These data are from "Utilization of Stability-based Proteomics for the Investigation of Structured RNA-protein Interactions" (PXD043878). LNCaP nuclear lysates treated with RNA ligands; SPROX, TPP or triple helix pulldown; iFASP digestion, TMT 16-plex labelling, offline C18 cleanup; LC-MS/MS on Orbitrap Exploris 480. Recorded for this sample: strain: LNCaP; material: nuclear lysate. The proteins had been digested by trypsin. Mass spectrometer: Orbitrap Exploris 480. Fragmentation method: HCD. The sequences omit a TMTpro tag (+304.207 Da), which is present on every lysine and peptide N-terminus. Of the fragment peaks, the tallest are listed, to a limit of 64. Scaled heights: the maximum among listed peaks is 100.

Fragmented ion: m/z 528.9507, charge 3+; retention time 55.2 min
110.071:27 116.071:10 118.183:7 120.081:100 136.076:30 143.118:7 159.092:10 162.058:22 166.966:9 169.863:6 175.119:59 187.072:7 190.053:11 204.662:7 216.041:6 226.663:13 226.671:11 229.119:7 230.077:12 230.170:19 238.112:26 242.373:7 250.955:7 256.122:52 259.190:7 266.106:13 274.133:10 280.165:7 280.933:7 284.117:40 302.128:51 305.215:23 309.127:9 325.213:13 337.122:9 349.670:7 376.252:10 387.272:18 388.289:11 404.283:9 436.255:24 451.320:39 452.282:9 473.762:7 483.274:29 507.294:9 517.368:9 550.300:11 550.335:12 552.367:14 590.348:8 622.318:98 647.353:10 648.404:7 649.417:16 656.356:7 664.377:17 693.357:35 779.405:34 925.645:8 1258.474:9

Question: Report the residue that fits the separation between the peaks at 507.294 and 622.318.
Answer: Between the peaks lies a gap of 115.024, matching aspartate (D), for which the residue mass is 115.027.

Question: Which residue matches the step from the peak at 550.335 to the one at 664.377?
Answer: gap=114.042; residue=asparagine (N); residue mass=114.043

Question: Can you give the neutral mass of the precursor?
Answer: The expression (m/z − 1.00728) × 3 evaluates to 1583.830 Da.

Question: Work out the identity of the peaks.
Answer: y_1 175.119; y_3 387.272; y_4 550.335; y_5 664.377; y_6 779.405; b_1 436.255; b_2 507.294; b_3 622.318; b_4 693.357; y_5-NH3 647.353; immonium Y 136.076; tag ion 305.215

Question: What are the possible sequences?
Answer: MADALDNYVIR
Reliability: 99%